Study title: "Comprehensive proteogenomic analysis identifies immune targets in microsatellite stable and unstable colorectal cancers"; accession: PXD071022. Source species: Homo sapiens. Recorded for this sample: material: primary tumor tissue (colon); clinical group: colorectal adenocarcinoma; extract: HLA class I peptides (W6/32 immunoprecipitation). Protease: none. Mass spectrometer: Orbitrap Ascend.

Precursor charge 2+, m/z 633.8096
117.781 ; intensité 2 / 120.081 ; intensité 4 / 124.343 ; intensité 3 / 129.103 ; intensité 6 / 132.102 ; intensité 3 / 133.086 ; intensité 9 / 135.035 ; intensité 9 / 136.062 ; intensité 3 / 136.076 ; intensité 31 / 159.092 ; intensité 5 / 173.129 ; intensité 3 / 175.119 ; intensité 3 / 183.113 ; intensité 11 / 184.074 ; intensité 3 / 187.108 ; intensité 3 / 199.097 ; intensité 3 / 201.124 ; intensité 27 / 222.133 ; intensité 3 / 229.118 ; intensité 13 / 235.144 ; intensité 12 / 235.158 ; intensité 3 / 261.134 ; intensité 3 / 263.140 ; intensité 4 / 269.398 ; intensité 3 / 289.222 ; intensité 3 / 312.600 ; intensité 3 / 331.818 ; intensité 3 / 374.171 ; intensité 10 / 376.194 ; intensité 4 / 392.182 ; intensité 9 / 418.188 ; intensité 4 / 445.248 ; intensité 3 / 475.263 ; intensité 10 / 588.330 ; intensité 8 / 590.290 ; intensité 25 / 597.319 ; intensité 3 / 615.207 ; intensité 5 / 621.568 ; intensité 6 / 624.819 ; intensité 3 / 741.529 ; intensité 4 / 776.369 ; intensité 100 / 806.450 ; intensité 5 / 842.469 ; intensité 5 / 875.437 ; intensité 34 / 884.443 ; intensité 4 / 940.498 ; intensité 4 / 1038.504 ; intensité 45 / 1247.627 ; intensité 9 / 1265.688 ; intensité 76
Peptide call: EVYVWDVNSR
Conf.: 0.99
Could also be: none
PTMs: none
Calculated monoisotopic mass: 1265.6041 Da
Intensity explained: 60%
Bonds covered: 7 of 9
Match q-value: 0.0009
Protein's organism: Homo sapiens
Assigned peaks: {"y1": 175.12, "y3": 376.19, "y4": 475.26, "y5": 590.29, "y6": 776.37, "y7": 875.44, "y8": 1038.50, "b2": 229.12, "b3": 392.18, "b3-H2O": 374.17, "a2": 201.12, "int. VY-CO": 235.14, "int. VY": 263.14, "imm(Y)": 136.08, "imm(W)": 159.09}